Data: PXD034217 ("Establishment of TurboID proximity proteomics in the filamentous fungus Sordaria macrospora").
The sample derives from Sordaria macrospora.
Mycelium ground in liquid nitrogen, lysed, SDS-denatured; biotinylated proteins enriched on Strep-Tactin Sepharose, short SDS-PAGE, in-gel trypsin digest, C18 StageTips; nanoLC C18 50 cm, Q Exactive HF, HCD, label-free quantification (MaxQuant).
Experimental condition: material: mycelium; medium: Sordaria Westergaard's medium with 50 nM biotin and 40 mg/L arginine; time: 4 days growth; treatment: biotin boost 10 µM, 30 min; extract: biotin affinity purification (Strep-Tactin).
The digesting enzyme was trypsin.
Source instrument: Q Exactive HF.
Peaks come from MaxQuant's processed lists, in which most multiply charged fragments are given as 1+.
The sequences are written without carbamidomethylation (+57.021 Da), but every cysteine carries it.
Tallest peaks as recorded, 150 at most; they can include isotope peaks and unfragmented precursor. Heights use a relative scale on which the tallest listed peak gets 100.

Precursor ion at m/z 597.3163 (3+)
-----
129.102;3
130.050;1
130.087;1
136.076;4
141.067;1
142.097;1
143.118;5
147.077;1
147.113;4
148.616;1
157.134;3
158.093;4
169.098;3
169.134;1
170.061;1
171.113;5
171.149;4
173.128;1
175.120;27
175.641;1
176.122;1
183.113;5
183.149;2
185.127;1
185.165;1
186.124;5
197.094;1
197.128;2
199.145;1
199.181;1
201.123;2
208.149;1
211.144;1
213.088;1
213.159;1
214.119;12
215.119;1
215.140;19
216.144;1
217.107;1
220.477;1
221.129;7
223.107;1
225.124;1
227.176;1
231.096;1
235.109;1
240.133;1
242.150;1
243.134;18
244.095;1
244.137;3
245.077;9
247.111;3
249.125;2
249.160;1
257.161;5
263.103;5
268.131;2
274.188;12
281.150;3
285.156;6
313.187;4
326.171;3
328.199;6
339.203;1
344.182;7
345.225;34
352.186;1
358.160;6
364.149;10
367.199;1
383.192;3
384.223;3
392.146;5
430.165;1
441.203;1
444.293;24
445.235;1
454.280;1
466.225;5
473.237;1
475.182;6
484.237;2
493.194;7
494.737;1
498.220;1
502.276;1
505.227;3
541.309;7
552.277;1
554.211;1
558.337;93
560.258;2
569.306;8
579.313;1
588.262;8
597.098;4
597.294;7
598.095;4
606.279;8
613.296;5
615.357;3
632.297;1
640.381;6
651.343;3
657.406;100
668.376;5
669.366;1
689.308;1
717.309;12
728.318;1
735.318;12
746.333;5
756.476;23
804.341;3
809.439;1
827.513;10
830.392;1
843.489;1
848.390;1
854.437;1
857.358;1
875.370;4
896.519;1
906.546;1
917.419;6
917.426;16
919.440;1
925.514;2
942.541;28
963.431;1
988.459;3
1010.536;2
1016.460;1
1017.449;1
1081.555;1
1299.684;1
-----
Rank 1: LETFDELS(fo)AVVNVAVR 90%
PTMs: formylation on S8; Molecular formula: C79H128N20O27; Intensity explained: 76%; Cleavages seen: 14 of 15; Taxon: Sordaria macrospora; Measured neutral mass: 1788.927 Da; Order not shown by the fragments: L1-E2
Annotation:
657.406	y6
558.337	y5
345.225	y3
942.541	y9
175.120	y1
444.293	y4
756.476	y7
215.140	a2
243.134	b2
214.119	VN internal
274.188	y2
735.318	b6
717.309	b6-H2O
827.513	y8
364.149	TFD internal
245.077	DE internal
606.279	b5
588.262	b5-H2O
541.309	y5-NH3
221.129	TF-CO internal
344.182	b3
493.194	ETFD internal
640.381	y6-NH3
285.156	NVA internal
358.160	DEL internal
328.199	y3-NH3
143.118	AV-CO internal
392.146	FDE internal
186.124	VN-CO internal
171.113	AV internal
263.103	FD internal
257.161	y2-NH3
313.187	VVN internal
158.093	y1-NH3
171.149	VV-CO internal
326.171	b3-H2O
244.137	b2 iso1
505.227	FDEL internal
384.223	AVVN internal
249.125	TF internal
925.514	y9-NH3
213.088	ET-H2O internal
225.124	b2-H2O
176.122	y1 iso1
830.392	b7-H2O
473.237	b4-H2O
1299.684	y12
963.431	b8
216.144	a2 iso1
231.096	ET internal
199.145	VV internal
1016.460	b9-H2O
235.109	FD-CO internal